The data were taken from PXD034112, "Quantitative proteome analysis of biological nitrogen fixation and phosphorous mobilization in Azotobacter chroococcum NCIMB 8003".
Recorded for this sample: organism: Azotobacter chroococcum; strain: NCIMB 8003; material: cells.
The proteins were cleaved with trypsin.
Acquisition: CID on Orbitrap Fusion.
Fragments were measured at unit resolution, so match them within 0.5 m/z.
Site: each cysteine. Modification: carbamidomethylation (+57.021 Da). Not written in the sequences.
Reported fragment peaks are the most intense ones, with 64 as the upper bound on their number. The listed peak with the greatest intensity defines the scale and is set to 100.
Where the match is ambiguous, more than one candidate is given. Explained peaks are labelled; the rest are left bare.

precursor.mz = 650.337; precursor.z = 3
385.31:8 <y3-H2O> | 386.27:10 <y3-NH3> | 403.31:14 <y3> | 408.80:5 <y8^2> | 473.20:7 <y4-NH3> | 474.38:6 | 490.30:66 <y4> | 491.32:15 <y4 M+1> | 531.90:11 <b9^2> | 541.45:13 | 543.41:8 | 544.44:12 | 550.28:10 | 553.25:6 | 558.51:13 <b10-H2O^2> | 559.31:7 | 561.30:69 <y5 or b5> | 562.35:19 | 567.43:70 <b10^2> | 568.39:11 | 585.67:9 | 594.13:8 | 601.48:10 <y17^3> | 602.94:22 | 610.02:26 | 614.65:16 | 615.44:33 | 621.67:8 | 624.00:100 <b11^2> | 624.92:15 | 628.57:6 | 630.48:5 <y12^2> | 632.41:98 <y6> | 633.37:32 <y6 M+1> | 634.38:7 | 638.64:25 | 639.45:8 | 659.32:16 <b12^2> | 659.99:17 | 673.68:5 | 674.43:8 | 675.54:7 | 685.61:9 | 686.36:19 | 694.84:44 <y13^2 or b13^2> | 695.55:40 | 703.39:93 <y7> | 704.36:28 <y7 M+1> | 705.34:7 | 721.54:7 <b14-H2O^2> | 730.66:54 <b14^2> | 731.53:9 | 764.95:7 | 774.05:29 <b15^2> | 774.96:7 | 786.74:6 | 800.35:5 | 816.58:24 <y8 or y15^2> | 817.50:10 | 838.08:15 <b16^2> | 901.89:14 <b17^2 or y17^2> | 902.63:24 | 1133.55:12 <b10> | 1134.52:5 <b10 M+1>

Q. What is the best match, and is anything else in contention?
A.
#1 FGISREEQDALAAASQQK (99%)

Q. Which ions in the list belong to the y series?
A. y3, y4, y6, y7, y8, y12 and y17.

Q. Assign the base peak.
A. m/z 624.00, ion b11^2, the first 11 residues (FGISREEQDAL), charge 2+.

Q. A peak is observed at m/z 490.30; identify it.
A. The ion observed at m/z 490.30 is y4. It represents the last 4 residues (SQQK), charge 1+.